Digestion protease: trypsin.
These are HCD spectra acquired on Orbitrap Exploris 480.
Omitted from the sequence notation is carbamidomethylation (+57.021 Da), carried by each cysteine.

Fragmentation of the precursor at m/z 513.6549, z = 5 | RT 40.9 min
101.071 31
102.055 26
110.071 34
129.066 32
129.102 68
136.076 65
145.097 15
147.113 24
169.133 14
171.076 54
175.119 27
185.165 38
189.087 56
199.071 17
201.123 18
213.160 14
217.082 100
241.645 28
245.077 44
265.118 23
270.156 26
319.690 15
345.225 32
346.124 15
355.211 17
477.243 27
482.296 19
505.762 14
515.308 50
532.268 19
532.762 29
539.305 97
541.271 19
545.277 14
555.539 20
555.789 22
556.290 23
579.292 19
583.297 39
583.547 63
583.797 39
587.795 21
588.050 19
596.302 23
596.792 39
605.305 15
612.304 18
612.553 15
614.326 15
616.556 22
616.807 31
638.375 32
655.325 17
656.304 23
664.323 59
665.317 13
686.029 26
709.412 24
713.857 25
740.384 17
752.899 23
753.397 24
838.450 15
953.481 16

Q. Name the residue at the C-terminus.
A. Arginine, i.e. R.

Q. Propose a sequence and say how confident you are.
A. TDEYSQAHKPVVQQDEAVGHAVR (99%)

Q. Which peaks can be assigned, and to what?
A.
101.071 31 imm(Q)
102.055 26 imm(E)
110.071 34 imm(H)
129.066 32 none
129.102 68 none
136.076 65 imm(Y)
145.097 15 none
147.113 24 none
169.133 14 none
171.076 54 none
175.119 27 y1+
185.165 38 none
189.087 56 a2+
199.071 17 b2-H2O+
201.123 18 none
213.160 14 none
217.082 100 b2+
241.645 28 y4++
245.077 44 int(DE)
265.118 23 none
270.156 26 y5++
319.690 15 y6++
345.225 32 y3+
346.124 15 b3+
355.211 17 y7++
477.243 27 y9++
482.296 19 none
505.762 14 none
515.308 50 none
532.268 19 y10-H2O++
532.762 29 y10-NH3++
539.305 97 y5+
541.271 19 y10++
545.277 14 none
555.539 20 none
555.789 22 none
556.290 23 none
579.292 19 none
583.297 39 none
583.547 63 none
583.797 39 none
587.795 21 none
588.050 19 none
596.302 23 y11-H2O++
596.792 39 y11-NH3++
605.305 15 y11++
612.304 18 none
612.553 15 none
614.326 15 y17+++
616.556 22 none
616.807 31 none
638.375 32 y6+
655.325 17 none
656.304 23 none
664.323 59 none
665.317 13 none
686.029 26 y19+++
709.412 24 y7+
713.857 25 none
740.384 17 y20+++
752.899 23 y14++
753.397 24 y14++ 13C
838.450 15 y8+
953.481 16 y9+

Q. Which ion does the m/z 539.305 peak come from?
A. The signal at m/z 539.305 corresponds to y5+, namely the last 5 residues (GHAVR), charge 1+.

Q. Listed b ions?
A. b2 and b3.

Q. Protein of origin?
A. Non-reducing end beta-L-arabinofuranosidase (hypBA1_1, A0A6N2X948, Bacteroides intestinalis), residues 251 to 273 (not unique: other genes encoding it, 4).